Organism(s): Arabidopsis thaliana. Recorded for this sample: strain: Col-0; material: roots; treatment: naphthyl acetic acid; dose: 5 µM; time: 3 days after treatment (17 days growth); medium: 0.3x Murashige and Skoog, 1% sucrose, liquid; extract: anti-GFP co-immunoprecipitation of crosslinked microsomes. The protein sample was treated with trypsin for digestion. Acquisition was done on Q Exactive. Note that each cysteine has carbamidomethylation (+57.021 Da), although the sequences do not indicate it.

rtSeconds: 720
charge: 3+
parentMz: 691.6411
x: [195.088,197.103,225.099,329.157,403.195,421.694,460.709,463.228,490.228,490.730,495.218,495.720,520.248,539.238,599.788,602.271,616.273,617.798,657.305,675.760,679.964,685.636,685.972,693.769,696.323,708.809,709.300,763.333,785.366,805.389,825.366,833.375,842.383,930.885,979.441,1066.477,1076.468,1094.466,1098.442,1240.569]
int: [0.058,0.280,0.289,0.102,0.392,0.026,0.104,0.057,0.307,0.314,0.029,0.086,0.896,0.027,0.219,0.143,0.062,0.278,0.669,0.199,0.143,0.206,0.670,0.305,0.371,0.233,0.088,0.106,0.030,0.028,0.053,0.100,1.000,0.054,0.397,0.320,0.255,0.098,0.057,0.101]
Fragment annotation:
  842.383 y9
  520.248 y6
  685.972 precursor-NH3 3+
  657.305 y7
  979.441 y10
  696.323 b8
  1066.477 y11
  490.730 y10 2+ M+1
  490.228 y10 2+
  225.099 internal-HS
  197.103 b2-NH3
  1076.468 b12-H2O
  708.809 b15 2+
  685.636 precursor-H2O 3+
  460.709 b10 2+
  329.157 y7 2+
  833.375 b9
  1094.466 b12
  709.300 y15-NH3 2+
  616.273 b13 2+
  195.088 internal-HG
  463.228 y5
  825.366 y9-NH3
  785.366 y8
  495.218 b11-H2O 2+
  421.694 y9 2+
Candidate: GRHGSGSGHSSSHGQHGSGSGR, probability 90%
Modified residues: none | Precursor mass error: -0.7 ppm | Matched intensity: 77% | Bond coverage: 10 of 21 | From protein: Hornerin (HRNR, Q86YZ3) | Neutral mass: 2071.901 Da